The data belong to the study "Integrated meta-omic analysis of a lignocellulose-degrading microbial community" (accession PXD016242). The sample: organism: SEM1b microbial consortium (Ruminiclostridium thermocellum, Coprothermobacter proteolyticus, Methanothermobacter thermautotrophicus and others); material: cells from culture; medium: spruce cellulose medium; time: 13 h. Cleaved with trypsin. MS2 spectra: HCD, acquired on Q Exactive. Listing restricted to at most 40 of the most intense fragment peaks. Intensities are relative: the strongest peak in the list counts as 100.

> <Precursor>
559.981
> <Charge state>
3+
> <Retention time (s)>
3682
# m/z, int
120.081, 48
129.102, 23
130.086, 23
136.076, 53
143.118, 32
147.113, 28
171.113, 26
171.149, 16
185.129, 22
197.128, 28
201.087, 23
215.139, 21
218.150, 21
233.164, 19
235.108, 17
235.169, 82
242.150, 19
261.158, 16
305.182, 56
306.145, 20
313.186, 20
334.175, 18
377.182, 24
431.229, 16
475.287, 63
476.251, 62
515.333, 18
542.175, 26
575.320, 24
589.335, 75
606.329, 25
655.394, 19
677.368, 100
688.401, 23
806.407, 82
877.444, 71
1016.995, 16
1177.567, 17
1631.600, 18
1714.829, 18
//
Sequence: VAAYAVLIAEAMGLSAK
Confidence in the match: confident
Molecular formula: C76H128N18O22S
Bonds covered: 13 of 16
Organism: Acetivibrio thermocellus
Precursor neutral mass: 1676.921 Da
Order not shown by the fragments: V1-A2, Y4-A5, G13-L14
Marked peaks: 677.368 = y7; 806.407 = y8; 877.444 = y9; 475.287 = y5; 476.251 = b5; 305.182 = y3; 136.076 = immonium Y; 143.118 = a2; 147.113 = y1; 171.113 = b2; 606.329 = y6; 575.320 = b6; 377.182 = internal-AAYA; 201.087 = internal-AE; 129.102 = y1-H2O; 688.401 = b7; 130.086 = y1-NH3; 185.129 = internal-IA; 218.150 = y2; 306.145 = internal-AAY; 242.150 = b3; 334.175 = internal-YAV; 235.108 = internal-AY